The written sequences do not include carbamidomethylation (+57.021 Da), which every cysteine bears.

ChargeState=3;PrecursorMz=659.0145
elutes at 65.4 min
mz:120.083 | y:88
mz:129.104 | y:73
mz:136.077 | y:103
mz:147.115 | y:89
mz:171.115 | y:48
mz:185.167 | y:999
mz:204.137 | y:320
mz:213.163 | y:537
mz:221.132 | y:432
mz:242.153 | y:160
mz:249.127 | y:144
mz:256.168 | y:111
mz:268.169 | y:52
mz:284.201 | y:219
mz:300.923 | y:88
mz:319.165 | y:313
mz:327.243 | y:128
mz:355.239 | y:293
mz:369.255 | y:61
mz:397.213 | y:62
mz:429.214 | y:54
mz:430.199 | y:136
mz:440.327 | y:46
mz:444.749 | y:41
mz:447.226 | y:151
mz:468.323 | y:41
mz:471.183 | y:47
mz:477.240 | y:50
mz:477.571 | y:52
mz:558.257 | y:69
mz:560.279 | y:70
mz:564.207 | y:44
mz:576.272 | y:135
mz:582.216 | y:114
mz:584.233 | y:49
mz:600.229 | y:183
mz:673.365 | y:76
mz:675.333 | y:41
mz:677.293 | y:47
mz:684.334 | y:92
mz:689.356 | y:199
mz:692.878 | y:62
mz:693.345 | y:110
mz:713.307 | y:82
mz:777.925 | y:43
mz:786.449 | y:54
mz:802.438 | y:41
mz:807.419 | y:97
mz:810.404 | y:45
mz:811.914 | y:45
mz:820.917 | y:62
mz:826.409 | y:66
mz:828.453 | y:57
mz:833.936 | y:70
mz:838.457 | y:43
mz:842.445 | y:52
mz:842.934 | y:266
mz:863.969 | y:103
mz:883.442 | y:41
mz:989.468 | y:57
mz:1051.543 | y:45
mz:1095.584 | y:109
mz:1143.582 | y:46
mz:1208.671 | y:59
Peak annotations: y(1)+ +K (147.115) | y(11)+ (1143.582) | y(14)++ +AGL (692.878) | y(16)++ +GI (777.925) | y(17)++ +T (828.453) | y(18)++ +A (863.969) | y(1)-H2O+ (129.104)
Rank 1: TM(ox)ATGIAGLSVTVDSLSAIK + an aluminium ion in place of three protons (+23.958 Da) (site open) [possible]
Measured neutral mass: 1974.022 Da

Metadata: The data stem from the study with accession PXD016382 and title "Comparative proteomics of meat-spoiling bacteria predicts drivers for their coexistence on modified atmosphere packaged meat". Conditions of this sample: material: bacterial cells; medium: meat simulation medium; time: exponential growth phase. Cleavage enzyme: trypsin. Setup: Q Exactive HF-X, HCD.